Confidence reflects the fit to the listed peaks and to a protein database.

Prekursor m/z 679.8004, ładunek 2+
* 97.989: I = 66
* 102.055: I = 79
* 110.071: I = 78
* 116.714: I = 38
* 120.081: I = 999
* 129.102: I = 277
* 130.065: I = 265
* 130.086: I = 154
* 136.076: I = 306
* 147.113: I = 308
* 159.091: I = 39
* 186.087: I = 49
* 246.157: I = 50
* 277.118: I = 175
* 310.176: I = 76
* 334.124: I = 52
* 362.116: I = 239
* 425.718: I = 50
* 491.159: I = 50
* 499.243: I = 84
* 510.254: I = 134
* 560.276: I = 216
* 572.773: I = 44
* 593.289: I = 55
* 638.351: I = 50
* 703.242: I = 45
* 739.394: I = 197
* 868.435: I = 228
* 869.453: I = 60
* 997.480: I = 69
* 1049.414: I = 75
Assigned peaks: 147.113 -> y1 +K; 310.176 -> y2 +Y; 510.254 -> y4 +EA; 638.351 -> y5 +K; 739.394 -> y6 +T; 868.435 -> y7 +E; 997.480 -> y8 +E; 499.243 -> y8++; 572.773 -> y9++ +F; 362.116 -> b3 +C(pyrocam)AF; 491.159 -> b4 +E; 1049.414 -> b9; 129.102 -> y1-H2O; 130.086 -> y1-NH3; 425.718 -> y7-H2O++; 703.242 -> b6-H2O; 334.124 -> a3; 277.118 -> FE internal; 102.055 -> immonium E; 120.081 -> immonium F; 136.076 -> immonium Y
Matches:
1. C(pyrocam)AFEETKEAYK (likely)
Measured neutral mass: 1357.586 Da

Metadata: The sample material stems from Caenorhabditis elegans. Recorded for this sample: material: whole animals, neuronal proteins labelled by TurboID; genotype: pkc-1(nj3) loss of function; pan-neuronal TurboID; time: young adult; extract: streptavidin-enriched proteins, total peptides. Protein digestion was performed with trypsin. Data were collected with HCD fragmentation on Q Exactive HF.